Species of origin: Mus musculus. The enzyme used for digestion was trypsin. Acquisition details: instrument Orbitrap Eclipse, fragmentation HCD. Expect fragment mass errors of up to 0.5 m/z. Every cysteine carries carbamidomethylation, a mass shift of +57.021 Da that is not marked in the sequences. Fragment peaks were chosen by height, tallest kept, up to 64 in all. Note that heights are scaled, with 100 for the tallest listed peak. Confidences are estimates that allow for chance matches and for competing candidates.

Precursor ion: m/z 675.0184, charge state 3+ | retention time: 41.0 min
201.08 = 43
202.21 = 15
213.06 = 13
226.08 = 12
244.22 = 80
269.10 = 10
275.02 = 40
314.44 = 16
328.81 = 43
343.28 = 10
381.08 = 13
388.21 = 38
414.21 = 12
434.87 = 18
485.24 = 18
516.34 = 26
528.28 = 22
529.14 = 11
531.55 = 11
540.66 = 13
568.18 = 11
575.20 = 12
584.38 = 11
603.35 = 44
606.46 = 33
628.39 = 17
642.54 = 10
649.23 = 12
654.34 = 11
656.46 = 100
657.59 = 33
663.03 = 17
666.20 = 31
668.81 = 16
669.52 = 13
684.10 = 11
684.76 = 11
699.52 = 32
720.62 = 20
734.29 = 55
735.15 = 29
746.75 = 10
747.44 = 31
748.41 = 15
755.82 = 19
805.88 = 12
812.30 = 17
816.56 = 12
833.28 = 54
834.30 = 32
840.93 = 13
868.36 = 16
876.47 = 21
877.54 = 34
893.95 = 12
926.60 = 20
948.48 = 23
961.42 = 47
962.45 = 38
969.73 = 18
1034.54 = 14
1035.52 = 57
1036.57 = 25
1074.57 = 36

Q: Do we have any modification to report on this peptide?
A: No modification to report.

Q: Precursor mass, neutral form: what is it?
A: 2022.033 Da, which is the difference m/z − 1.00728 multiplied by 3.

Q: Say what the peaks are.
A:
y3: 343.28
y4: 414.21
y6: 584.38
y7: 699.52
y9: 926.60
y13++: 684.76
b3: 381.08
b4: 528.28
b5: 656.46
b5++: 328.81
b7: 868.36
b7++: 434.87
b8++: 485.24
b10++: 606.46
b11++: 663.03
b12++: 720.62
b13++: 755.82
b14++: 805.88
b15++: 840.93
y2 or b2: 244.22
b5 M+1: 657.59

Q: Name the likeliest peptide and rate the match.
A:
1) RSHFQPDTQNLDAVAVPK, almost certain, 99%